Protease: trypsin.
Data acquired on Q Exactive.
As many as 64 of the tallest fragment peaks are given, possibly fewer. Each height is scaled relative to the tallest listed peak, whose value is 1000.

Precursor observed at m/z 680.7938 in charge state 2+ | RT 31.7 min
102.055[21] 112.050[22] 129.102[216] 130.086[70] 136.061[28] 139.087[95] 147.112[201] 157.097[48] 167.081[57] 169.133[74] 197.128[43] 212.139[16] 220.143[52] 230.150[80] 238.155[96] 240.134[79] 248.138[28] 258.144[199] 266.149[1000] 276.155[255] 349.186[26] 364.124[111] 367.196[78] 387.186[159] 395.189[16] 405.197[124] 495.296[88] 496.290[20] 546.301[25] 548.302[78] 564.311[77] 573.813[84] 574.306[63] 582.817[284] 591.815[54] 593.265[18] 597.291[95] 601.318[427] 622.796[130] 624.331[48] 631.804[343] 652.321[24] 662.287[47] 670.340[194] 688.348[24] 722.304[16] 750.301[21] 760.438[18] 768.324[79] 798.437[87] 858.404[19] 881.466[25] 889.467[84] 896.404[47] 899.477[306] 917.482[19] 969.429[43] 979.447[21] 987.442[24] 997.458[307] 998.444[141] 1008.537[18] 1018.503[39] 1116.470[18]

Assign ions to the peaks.
147.112 [y1] | 276.155 [y2] | 405.197 [y3] | 601.318 [y5] | 768.324 [y6] | 896.404 [y7] | 997.458 [y8] | 597.291 [y10++] | 364.124 [b3] | 593.265 [b5] | 129.102 [y1-H2O] | 130.086 [y1-NH3] | 258.144 [y2-H2O] | 387.186 [y3-H2O] | 670.340 [y6-H3PO4] | 750.301 [y6-H2O] | 798.437 [y7-H3PO4] | 899.477 [y8-H3PO4] | 979.447 [y8-H2O] | 548.302 [y10-H3PO4++] | 167.081 [b2-H3PO4] | 266.149 [b3-H3PO4] | 367.196 [b4-H3PO4] | 495.296 [b5-H3PO4] | 662.287 [b6-H3PO4] | 858.404 [b8-H3PO4] | 987.442 [b9-H3PO4] | 631.804 [precursor-H3PO4++] | 169.133 [int(PV-CO)] | 197.128 [int(PV)] | 212.139 [int(TK-H2O)] | 230.150 [int(TK)] | 102.055 [immonium E]

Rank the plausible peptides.
S[+79.9663]PVTKS[+79.9663]PVEEK
Assignment confidence: secure
Other candidates: -